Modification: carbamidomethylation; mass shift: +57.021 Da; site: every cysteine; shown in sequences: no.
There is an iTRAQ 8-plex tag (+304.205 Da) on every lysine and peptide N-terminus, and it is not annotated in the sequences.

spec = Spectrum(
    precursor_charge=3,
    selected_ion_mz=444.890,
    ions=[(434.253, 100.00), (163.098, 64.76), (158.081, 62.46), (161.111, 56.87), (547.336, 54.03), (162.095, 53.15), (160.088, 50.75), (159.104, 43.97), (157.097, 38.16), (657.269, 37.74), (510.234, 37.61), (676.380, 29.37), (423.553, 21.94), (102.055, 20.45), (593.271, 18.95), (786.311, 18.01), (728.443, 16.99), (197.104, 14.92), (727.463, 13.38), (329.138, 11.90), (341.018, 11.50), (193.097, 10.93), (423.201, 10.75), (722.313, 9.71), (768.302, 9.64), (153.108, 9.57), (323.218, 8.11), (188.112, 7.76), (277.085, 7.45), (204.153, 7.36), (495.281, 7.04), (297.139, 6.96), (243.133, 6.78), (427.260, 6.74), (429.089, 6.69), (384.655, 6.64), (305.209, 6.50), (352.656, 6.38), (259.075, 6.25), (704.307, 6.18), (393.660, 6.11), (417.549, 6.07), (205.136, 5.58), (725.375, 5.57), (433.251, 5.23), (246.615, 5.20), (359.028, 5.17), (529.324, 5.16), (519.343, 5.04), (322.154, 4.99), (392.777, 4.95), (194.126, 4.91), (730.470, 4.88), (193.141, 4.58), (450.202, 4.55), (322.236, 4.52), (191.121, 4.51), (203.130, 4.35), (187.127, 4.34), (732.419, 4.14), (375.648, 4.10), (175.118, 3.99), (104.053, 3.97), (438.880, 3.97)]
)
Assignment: EIEM(ox)STM(ox)R
Probability correct: 90%
Mods: oxidation on M4 and oxidation on M7; Chemical formula: C46[13C]7H93N14[15N]O20S2; Monoisotopic mass: 1331.6368 Da; Intensity explained: 42%; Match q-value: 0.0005; Taxon: Phaeodactylum tricornutum; Neutral mass: 1331.648 Da; Order not shown by the fragments: none
Peak assignments: imm. E 102.055, imm. M 104.053, y(1) 175.118, y(4)-H2O(2+) 246.615, y(5)-CH4SO(2+) 297.139, y(2) 322.154, y(5)(2+) 329.138, y(6)-H2O(2+) 384.655, y(6)(2+) 393.660, y(3) 423.201, prec-CH4SO(3+) 423.553, b(1) 434.253, prec-H2O(3+) 438.880, y(7)(2+) 450.202, y(4) 510.234, a(2) 519.343, b(2)-H2O 529.324, b(2) 547.336, y(5)-CH4SO 593.271, y(5) 657.269, b(3) 676.380, y(6)-CH4SO 722.313, y(6)-H2O 768.302, y(6) 786.311

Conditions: Species of origin: Phaeodactylum tricornutum. Sample conditions: material: cells. Digestion of the proteins employed trypsin. For these measurements the instrument was LTQ Orbitrap Velos.